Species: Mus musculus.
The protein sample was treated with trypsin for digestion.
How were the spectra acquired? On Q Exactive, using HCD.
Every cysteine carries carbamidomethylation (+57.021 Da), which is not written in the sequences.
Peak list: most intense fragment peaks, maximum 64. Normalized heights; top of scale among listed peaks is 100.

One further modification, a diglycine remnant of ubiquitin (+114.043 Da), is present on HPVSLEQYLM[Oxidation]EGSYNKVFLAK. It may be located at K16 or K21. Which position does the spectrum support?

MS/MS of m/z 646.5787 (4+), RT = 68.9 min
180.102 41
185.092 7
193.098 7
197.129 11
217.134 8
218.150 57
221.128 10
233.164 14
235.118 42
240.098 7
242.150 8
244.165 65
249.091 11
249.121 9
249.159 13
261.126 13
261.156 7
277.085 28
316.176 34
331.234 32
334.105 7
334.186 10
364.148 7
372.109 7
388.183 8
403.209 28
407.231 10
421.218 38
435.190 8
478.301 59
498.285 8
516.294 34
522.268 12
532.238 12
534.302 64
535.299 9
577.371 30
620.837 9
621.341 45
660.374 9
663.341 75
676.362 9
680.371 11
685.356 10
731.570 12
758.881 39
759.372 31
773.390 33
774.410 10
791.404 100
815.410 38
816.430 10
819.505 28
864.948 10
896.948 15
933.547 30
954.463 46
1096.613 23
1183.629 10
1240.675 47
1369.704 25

y2+ at 218.150, y3+ at 331.234 and y4+ at 478.301 can be matched with the modification on K16, but not with it on K21. Result: site K16, HPVSLEQYLM[Oxidation]EGSYNK[GG]VFLAK.

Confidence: 99%
Peak assignments: 197.129 internal PV, 218.150 y2+, 233.164 internal FL-CO, 235.118 b2+, 249.091 internal M[Oxidation]E-CO, 261.126 internal LM[Oxidation], 261.156 internal FL, 277.085 internal M[Oxidation]E, 316.176 b3-H2O+, 331.234 y3+, 334.105 internal M[Oxidation]EG, 334.186 b3+, 403.209 b4-H2O+, 421.218 b4+, 478.301 y4+, 516.294 b5-H2O+, 534.302 b5+, 577.371 y5+, 620.837 y10++, 663.341 b6+, 685.356 y11++, 758.881 y12++, 773.390 b7-H2O+, 791.404 b7+, 815.410 y13++, 819.505 y6+, 864.948 y14-CH4SO++, 896.948 y14++, 933.547 y7+, 954.463 b8+, 1096.613 y8+, 1183.629 y9+, 1240.675 y10+, 1369.704 y11+